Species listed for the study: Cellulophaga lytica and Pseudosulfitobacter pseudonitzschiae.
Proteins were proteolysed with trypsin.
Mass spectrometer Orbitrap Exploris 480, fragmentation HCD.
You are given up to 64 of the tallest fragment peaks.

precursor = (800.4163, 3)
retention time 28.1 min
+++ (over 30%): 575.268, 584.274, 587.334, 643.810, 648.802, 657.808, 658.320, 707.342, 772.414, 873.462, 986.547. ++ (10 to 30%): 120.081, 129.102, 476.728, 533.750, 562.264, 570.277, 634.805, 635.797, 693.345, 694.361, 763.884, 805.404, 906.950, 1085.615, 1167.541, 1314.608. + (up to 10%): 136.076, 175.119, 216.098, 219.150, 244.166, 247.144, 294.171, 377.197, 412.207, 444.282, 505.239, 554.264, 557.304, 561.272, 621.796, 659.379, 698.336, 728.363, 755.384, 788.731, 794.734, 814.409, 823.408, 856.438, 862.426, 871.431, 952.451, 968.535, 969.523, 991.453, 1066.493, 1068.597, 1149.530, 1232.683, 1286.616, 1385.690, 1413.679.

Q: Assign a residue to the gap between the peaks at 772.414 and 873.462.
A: Taking the difference yields 101.048, in agreement with threonine (T), residue mass 101.048.

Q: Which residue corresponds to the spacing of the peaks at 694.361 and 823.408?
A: Spacing 129.047 -> glutamate (E), residue mass 129.043.

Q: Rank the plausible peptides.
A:
#1 TAERVHEEGGTFVLTNAPIAMR: 90%

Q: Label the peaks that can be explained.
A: 175.119 = y1 | 377.197 = y3 | 587.334 = y5 | 294.171 = y5(2+) | 772.414 = y7 | 873.462 = y8 | 986.547 = y9 | 1085.615 = y10 | 1232.683 = y11 | 557.304 = b5 | 694.361 = b6 | 823.408 = b7 | 412.207 = b7(2+) | 952.451 = b8 | 476.728 = b8(2+) | 505.239 = b9(2+) | 1066.493 = b10 | 533.750 = b10(2+) | 1167.541 = b11 | 584.274 = b11(2+) | 1314.608 = b12 | 657.808 = b12(2+) | 1413.679 = b13 | 707.342 = b13(2+) | 763.884 = b14(2+) | 814.409 = b15(2+) | 871.431 = b16(2+) | 906.950 = b17(2+) | 755.384 = y7-NH3 | 856.438 = y8-NH3 | 968.535 = y9-H2O | 969.523 = y9-NH3 | 1068.597 = y10-NH3 | 805.404 = b7-H2O | 991.453 = b9-H2O | 1149.530 = b11-H2O | 575.268 = b11-H2O(2+) | 648.802 = b12-H2O(2+) | 698.336 = b13-H2O(2+) | 862.426 = b16-H2O(2+) | 1286.616 = a12 | 1385.690 = a13 | 794.734 = prec-NH3(3+) | 216.098 = int. TN | 219.150 = int. FV-CO | 247.144 = int. FV | 120.081 = immonium F

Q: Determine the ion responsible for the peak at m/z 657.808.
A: m/z 657.808 is identified as b12(2+), representing the first 12 residues (TAERVHEEGGTF), charge 2+.

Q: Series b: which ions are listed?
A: b5, b6, b7, b8, b9, b10, b11, b12, b13, b14, b15, b16 and b17.